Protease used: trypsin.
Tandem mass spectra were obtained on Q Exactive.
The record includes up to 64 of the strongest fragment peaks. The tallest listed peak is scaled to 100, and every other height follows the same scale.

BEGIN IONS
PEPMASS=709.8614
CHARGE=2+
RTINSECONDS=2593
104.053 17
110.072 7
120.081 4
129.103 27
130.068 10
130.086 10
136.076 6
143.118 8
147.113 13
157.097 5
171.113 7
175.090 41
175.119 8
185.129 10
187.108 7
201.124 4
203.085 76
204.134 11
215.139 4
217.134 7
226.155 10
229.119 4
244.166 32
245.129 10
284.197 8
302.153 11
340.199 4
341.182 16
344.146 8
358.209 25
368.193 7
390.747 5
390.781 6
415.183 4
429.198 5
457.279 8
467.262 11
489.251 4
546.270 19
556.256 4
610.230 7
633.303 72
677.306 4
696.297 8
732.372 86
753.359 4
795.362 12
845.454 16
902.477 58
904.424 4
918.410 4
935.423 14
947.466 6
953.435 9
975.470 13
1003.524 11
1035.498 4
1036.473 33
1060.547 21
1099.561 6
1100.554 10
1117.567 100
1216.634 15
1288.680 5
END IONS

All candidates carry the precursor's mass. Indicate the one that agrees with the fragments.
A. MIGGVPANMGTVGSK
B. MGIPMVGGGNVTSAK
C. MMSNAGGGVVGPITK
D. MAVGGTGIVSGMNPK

D fits best.

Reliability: high
Ions assigned: 147.113 = y1, 244.166 = y2, 358.209 = y3, 489.251 = y4, 546.270 = y5, 633.303 = y6, 732.372 = y7, 845.454 = y8, 902.477 = y9, 1003.524 = y10, 1060.547 = y11, 1117.567 = y12, 1216.634 = y13, 203.085 = b2, 302.153 = b3, 129.103 = y1-H2O, 130.086 = y1-NH3, 226.155 = y2-H2O, 340.199 = y3-H2O, 341.182 = y3-NH3, 1099.561 = y12-H2O, 556.256 = b7-H2O, 175.090 = a2, 143.118 = int(AV-CO), 157.097 = int(VG), 171.113 = int(AV), 187.108 = int(VS), 104.053 = Imm-M